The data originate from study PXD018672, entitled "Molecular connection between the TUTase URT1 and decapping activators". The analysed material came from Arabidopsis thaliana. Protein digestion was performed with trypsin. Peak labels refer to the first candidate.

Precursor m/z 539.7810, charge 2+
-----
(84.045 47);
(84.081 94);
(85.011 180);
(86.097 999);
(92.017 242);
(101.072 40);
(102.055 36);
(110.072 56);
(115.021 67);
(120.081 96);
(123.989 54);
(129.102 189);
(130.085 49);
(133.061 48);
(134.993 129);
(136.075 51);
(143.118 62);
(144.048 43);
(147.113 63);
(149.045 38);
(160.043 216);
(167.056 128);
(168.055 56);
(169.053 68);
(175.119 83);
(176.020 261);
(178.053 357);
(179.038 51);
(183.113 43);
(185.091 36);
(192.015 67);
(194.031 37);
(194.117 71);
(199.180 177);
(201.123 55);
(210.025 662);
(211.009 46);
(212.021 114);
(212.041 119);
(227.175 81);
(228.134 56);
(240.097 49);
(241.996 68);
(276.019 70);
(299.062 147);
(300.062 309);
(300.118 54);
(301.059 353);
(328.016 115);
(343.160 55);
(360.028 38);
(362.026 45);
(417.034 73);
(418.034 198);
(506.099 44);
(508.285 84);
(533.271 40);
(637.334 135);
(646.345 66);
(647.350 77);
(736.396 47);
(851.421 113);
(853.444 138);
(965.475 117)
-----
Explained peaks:
mz,ion
175.119,y1
508.285,y4
637.334,y5
736.396,y6
851.421,y7
965.475,y8
228.134,b2
343.160,b3
84.045,imm(E-H2O)
86.097,imm(L/I)
102.055,imm(E)
136.075,imm(Y)
Leading candidate: INDVEGYLR
Reliability: 0.99
Modifications: none; Formula: C47H75N13O16; Calculated monoisotopic mass: 1077.5455 Da; Mass error: +1.8 ppm; Observed mass: 1077.547 Da; Residues the ladder does not order: G6-L8